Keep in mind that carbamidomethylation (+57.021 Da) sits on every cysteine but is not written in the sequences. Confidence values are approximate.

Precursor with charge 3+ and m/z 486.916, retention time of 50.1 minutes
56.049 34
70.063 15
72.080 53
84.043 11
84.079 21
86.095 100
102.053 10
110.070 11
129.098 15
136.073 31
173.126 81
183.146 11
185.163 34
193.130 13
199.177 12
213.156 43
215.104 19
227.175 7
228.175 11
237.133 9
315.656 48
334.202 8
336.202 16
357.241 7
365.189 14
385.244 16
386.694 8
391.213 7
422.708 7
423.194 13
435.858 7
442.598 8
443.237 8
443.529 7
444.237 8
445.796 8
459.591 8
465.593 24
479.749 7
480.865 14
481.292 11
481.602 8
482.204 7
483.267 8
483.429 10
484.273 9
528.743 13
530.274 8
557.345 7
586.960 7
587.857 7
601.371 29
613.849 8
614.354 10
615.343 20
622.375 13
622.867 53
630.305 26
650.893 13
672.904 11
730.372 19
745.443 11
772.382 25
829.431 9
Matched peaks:
193.130  y3^2+ +PIR
615.343  y5 +ET
730.372  y6 +D
829.431  y7 +V
237.133  b2 +HV
336.202  b3 +V
483.267  b4 +F
630.305  b5 +M(+15.99)
315.656  b5^2+
365.189  b6^2+ +V
422.708  b7^2+ +D
528.743  b9-18^2+
70.063  P immonium
72.080  V immonium
84.043  E-18 immonium
86.095  L/I immonium
110.070  H immonium
Proposed sequence: HVVFM(+15.99)VDETPIR
Chance of being right: 0.99
Formula: C65H103N17O19S
Calculated mass: 1457.7337 Da
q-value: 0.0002
Source protein: Xyloglucan endotransglucosylase/hydrolase (L484_018309, W9S2U9)
Observed mass: 1457.726 Da

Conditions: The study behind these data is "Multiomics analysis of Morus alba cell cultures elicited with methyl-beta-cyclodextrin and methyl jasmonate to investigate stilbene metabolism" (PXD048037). Species: Morus alba. Conditions of this sample: material: suspension culture cells; extract: total protein, phenol extraction, tryptic digest. The peptides result from digestion with trypsin. Fragmentation: CID; instrument: 6550 iFunnel Q-TOF LC/MS.